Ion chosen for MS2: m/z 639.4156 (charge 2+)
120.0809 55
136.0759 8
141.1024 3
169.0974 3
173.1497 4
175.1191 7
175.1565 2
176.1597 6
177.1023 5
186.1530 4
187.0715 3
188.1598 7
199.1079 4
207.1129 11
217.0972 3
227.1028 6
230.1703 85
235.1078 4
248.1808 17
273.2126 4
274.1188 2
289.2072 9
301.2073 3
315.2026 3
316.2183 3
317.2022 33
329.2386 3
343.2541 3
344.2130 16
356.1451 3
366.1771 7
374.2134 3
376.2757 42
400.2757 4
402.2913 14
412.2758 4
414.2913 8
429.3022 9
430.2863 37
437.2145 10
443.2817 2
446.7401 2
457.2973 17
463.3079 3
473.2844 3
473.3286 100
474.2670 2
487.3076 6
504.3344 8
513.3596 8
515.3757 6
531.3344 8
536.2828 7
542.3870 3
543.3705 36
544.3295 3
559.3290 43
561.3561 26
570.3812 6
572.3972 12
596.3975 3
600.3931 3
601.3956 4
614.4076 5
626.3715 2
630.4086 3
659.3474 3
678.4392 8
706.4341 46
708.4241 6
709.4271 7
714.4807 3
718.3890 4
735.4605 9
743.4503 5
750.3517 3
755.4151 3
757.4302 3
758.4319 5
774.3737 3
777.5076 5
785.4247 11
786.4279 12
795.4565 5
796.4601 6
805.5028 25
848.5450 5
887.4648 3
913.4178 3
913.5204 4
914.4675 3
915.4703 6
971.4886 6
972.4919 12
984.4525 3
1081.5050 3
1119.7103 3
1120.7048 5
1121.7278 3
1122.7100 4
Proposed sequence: [TMT6plex]-SLLYVPK[TMT6plex] (prob. 99%)
Modified residues: a TMT 6/10/11-plex tag on the N-terminus and a TMT 6/10/11-plex tag on K7; Explained intensity: 48%; Taxon: Drosophila melanogaster; Residues whose order the peaks leave open: none
Peak assignments: y1 376.2757 | y2 473.3286 | y3 572.3972 | y4 735.4605 | y5 848.5450 | b1 317.2022 | b2 430.2863 | b3 543.3705 | b4 706.4341 | b5 805.5028 | b2-H2O 412.2758 | a1 289.2072 | a2 402.2913 | a3 515.3757 | a4 678.4392 | a5 777.5076 | precursor-H2O++ 630.4086 | Imm-Y 136.0759 | cleaved tag 230.1703

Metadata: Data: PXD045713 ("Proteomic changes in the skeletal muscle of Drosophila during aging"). The sample under study is from Drosophila melanogaster. Conditions of this sample: run type: fraction series; strain: w1118; material: thorax (skeletal muscle), male; mixed conditions: age 1 week and 8 weeks; fraction: 15. Digestion enzyme: trypsin. Instrument used: Orbitrap Fusion. Fragmentation used: HCD.